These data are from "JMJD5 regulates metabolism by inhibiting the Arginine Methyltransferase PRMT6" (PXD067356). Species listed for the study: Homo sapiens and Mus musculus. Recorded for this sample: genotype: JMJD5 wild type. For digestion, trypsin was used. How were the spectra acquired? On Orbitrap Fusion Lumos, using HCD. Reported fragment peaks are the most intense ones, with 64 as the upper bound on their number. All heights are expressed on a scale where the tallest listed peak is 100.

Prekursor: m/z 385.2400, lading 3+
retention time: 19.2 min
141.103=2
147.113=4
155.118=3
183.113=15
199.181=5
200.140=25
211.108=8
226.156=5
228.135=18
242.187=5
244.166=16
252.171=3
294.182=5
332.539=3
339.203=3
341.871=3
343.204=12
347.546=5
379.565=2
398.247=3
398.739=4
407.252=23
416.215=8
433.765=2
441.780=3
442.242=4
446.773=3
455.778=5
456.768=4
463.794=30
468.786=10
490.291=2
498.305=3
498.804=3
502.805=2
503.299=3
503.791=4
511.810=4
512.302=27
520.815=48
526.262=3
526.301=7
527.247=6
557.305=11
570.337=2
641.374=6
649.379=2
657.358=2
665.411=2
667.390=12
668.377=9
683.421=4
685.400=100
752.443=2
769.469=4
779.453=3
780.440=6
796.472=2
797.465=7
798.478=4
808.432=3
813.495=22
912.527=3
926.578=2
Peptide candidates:
- LNLKPRSTPK	confident
Mods: none | Molecular formula: C51H92N16O14 | Intensity explained: 71% | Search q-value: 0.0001 | Measured neutral mass: 1152.698 Da
What each peak is: 147.113: y1, 200.140: a2, 211.108: b2-NH3, 226.156: b4-H2O++, 228.135: b2, 242.187: internal LK, 244.166: y2, 343.204: y6++, 347.546: y9+++, 379.565: parent-NH3+++, 398.247: y7-H2O++, 398.739: y7-NH3++, 407.252: y7++, 442.242: internal PRST, 446.773: b8-H2O++, 455.778: b8++, 463.794: y8++, 511.810: y9-H2O++, 512.302: y9-NH3++, 520.815: y9++, 570.337: y5-H2O, 667.390: y6-H2O, 668.377: y6-NH3, 685.400: y6, 796.472: y7-NH3, 813.495: y7, 926.578: y8